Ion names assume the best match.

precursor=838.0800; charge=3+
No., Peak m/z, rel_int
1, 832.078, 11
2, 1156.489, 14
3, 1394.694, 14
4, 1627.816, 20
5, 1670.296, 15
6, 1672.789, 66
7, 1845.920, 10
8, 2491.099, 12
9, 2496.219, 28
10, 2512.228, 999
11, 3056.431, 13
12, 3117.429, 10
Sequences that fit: unidentified

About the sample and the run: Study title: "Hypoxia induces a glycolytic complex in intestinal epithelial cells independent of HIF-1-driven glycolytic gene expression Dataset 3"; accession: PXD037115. Organism: Homo sapiens. Sample details: strain: Caco-2; material: cells. The digesting enzyme was trypsin. MS instrument: Q Exactive. Fragments with a clear isotope pattern were recalculated as singly charged ions.